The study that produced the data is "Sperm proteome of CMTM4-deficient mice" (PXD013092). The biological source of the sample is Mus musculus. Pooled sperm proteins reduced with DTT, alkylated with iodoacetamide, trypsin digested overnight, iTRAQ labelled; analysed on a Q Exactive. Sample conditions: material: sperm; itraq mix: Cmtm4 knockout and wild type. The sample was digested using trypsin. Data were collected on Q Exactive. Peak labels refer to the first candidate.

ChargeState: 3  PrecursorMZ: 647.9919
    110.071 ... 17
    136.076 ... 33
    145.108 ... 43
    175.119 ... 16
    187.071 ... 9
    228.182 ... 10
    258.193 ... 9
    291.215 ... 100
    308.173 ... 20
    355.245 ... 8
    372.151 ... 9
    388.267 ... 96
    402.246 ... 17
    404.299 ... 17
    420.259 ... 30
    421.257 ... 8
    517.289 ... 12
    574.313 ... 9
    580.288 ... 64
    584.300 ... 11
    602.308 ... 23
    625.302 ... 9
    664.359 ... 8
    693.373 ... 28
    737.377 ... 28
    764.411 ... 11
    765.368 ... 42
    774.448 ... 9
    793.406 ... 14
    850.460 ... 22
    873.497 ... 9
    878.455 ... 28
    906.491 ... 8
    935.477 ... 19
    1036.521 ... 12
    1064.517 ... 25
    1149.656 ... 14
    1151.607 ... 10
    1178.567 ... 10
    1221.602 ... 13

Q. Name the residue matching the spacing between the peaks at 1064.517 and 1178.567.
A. Delta = 114.050; match: asparagine (N) (residue mass 114.043).

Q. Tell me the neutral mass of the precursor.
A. First m/z − 1.00728, then × 3: 1940.954 Da.

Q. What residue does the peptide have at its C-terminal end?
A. That is lysine (K).

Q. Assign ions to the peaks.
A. 291.215 y1 +K[iTRAQ4plex], 420.259 y2 +E, 580.288 y3 +C[Carbamidomethyl], 693.373 y4 +L, 764.411 y5 +A, 355.245 b3 +RVV, 602.308 b5 +C[Carbamidomethyl]S, 765.368 b6 +Y, 878.455 b7 +L, 935.477 b8 +G, 1064.517 b9 +E, 1178.567 b10 +N, 625.302 b11^2 +A, 402.246 y2-18, 584.300 b5-18, 228.182 a2, 574.313 a5, 737.377 a6, 850.460 a7, 1036.521 a9, 187.071 internal GE, 372.151 internal GENA, 136.076 imm(Y), 145.108 whole tag

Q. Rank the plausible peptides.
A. RVVC[Carbamidomethyl]SYLGENALC[Carbamidomethyl]EK[iTRAQ4plex] 0.99

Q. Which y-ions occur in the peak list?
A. y1, y2, y3, y4 and y5.